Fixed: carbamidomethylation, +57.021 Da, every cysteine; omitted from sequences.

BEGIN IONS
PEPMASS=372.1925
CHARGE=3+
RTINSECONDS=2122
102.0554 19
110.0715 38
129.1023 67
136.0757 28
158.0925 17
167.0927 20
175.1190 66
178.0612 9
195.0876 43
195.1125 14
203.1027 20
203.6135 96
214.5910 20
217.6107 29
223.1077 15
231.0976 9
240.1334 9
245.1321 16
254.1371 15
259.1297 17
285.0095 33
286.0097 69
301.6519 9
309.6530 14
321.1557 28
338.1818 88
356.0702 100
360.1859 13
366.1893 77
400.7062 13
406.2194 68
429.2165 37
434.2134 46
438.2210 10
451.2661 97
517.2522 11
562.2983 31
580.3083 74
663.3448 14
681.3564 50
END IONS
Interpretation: (-17.03)-QKGHTELYR
Match probability: 50%
Not ruled out: (-17.03)-QKGHTEIYR 50%
Assignments, taking the likeliest candidate:
immonium E	102.0554
immonium H	110.0715
immonium Y	136.0757
y_1-NH3	158.0925
int GH-CO	167.0927
y_1	175.1190
int GH	195.0876
int TE-CO	203.1027
b_4²⁺	217.6107
b_2-NH3	223.1077
int TE	231.0976
b_2	240.1334
b_5-H2O²⁺	259.1297
y_2-NH3	321.1557
y_2	338.1818
p-H2O³⁺	366.1893
y_6-H2O²⁺	400.7062
a_4	406.2194
y_7-H2O²⁺	429.2165
b_4	434.2134
y_7²⁺	438.2210
y_3	451.2661
b_5-H2O	517.2522
y_4-H2O	562.2983
y_4	580.3083
y_5-H2O	663.3448
y_5	681.3564

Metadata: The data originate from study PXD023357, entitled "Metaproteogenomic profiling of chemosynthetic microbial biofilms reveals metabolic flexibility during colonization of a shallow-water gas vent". Enzyme: trypsin.